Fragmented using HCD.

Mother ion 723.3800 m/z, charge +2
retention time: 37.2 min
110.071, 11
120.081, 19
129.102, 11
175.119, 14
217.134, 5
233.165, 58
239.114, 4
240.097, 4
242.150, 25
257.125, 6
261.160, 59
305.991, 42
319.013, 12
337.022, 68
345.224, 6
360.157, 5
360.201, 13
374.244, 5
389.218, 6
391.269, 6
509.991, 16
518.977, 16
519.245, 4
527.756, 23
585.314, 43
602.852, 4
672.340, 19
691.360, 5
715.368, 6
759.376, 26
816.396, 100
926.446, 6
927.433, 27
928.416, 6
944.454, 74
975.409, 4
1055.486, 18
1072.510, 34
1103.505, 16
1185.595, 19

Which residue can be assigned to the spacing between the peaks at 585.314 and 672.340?
Taking the difference yields 87.026, in agreement with serine (S), residue mass 87.032.

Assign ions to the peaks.
y8+ 816.396, y9+ 944.454, b2+ 261.160, a2+ 233.165, y5+ 585.314, y10+ 1072.510, y9-NH3+ 927.433, y7+ 759.376, int LQ 242.150, y10-H2O++ 527.756, Imm-F 120.081, y6+ 672.340, y11+ 1185.595, y10-NH3+ 1055.486, y1+ 175.119, y3+ 360.201, y9-H2O+ 926.446, int QQ 257.125, int FLQ 389.218, b3+ 374.244

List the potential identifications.
- LFLQQGSSPQGQR (confidence 0.99)

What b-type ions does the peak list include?
b2 and b3.

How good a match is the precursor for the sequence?
The error is +2.2 ppm relative to the theoretical m/z of 723.3784.

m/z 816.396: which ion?
The ion y8+ gives the peak at m/z 816.396; it corresponds to the last 8 residues (GSSPQGQR), charge 1+.

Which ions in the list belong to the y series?
y1, y3, y5, y6, y7, y8, y9, y10 and y11.